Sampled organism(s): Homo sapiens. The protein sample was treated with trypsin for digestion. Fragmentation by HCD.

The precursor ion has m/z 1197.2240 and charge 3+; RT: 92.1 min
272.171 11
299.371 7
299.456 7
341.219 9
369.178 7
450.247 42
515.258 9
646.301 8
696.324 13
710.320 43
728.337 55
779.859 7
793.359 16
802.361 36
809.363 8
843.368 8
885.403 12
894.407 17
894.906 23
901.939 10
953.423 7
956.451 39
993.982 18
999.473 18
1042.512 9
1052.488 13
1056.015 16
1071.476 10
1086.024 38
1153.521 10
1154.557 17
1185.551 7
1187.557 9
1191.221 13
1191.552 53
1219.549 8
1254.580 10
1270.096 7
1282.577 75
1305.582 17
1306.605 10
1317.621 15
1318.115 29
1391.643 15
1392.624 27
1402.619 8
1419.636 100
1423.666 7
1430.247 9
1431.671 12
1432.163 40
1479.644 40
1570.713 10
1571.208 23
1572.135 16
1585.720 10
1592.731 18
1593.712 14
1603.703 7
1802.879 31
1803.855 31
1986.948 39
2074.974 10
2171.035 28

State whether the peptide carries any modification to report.
No, there is none to report.

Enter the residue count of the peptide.
Number of residues: 32.

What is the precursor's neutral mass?
3588.650 Da; that is (m/z − 1.00728) times 3.

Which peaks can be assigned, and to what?
ion	m/z
y3 +FQR	450.247
y5 +YD	728.337
y6 +D	843.368
y7 +L	956.451
y8 +D	1071.476
y10 +SF	1305.582
y11 +S	1392.624
y12 +S	1479.644
y13 +L	1592.731
y15 +PL	1802.879
y15^2	901.939
y17 +PS	1986.948
y17^2	993.982
y19 +PS	2171.035
y19^2	1086.024
y20^2 +H	1154.557
b5	515.258
b6 +M	646.301
b7 +Y	809.363
b9 +GS	953.423
b10 +V	1052.488
b11 +T	1153.521
b12 +E	1282.577
b13 +H	1419.636
b13^2	710.320
b15 +PS	1603.703
b15^2	802.361
b17^2 +PS	894.407
b19^2 +PL	999.473
b20^2 +L	1056.015
b25^2	1317.621
b27^2 +LD	1431.671
b29^2 +YD	1570.713
y28-18^2	1593.712
b13-17	1402.619
b15-18	1585.720
b15-18^2	793.359
b17-18^2	885.403
a12	1254.580
a13	1391.643
prec-18^3	1191.221
prec-17^3	1191.552
int PSPS	369.178
b17^2 13C	894.906
b25^2 13C	1318.115
b29^2 13C	1571.208

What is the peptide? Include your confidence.
RSAAEMYGSVTEHPSPSPLLSSSFDLDYDFQR 99%

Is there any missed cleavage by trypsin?
Total missed: 1 (after R1).

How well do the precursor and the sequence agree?
A theoretical m/z of 1197.2229 puts the error at +1.0 ppm.